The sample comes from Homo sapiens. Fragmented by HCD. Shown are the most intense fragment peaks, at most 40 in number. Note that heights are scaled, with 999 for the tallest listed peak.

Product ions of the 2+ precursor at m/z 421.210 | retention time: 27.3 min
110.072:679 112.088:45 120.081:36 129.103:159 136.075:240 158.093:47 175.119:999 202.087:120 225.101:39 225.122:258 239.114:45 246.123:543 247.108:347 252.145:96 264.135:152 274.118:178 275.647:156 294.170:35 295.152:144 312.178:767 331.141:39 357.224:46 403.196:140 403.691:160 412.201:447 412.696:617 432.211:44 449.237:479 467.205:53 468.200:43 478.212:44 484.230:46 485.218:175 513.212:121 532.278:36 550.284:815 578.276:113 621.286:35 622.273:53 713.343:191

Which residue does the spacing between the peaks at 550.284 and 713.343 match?
They sit 163.059 apart, and that matches tyrosine (Y) (residue mass 163.063).

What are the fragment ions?
175.119 is y1 | 312.178 is y2 | 449.237 is y3 | 550.284 is y4 | 275.647 is y4++ | 713.343 is y5 | 158.093 is y1-NH3 | 294.170 is y2-H2O | 295.152 is y2-NH3 | 432.211 is y3-NH3 | 532.278 is y4-H2O | 274.118 is b2-H2O | 513.212 is b4-NH3 | 264.135 is a2 | 412.201 is precursor-H2O++ | 412.696 is precursor-NH3++ | 239.114 is int. TH | 110.072 is immonium H | 112.088 is immonium R-NH3 | 136.075 is immonium Y

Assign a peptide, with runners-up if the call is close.
1. QYTHHR	0.90

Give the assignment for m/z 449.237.
The ion y3 accounts for m/z 449.237: the last 3 residues (HHR), charge 1+.

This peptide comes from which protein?
Delta-sarcoglycan (SGCD, Q92629), residues 5 to 10; it is shared, with other genes numbering 1.

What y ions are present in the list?
y1, y2, y3, y4 and y5.